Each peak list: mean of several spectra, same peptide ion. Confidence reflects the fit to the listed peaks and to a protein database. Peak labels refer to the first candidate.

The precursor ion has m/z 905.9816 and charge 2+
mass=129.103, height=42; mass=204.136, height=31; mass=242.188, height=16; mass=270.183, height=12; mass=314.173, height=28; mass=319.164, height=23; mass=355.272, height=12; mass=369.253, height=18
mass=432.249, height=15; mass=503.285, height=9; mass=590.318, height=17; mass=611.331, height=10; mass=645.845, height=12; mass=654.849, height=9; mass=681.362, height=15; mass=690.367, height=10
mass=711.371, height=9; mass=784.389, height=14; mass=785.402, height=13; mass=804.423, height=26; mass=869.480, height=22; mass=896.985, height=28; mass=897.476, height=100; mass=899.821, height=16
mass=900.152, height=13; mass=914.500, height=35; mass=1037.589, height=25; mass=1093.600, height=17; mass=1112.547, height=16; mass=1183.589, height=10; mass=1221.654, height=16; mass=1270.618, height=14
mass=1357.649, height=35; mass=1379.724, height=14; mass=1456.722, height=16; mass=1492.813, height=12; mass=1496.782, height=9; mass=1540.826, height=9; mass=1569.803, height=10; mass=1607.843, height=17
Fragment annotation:
- 129.103: y1-H2O
- 204.136: y2
- 319.164: y3
- 432.249: y4
- 503.285: y5
- 590.318: y6
- 611.331: b11++
- 645.845: b12-H2O++
- 654.849: b12++
- 681.362: b13-H2O++
- 690.367: b13++
- 784.389: b7
- 785.402: b7 M+1
- 804.423: b15++
- 869.480: a8
- 896.985: prec-H2O++
- 897.476: b8
- 914.500: y9
- 1093.600: b10
- 1221.654: b11
- 1379.724: b13
- 1492.813: b14
- 1607.843: b15
Likeliest peptide: RFSHGAQLPVQSALDGK [99%]
Modifications: none
Elemental formula: C79H127N25O24
Cleavages seen: 8 of 16
Stretches of unproven order: R1-Q7, P9-V10, G16-K17

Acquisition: Sample organism: Escherichia coli. Spectra were acquired by HCD fragmentation.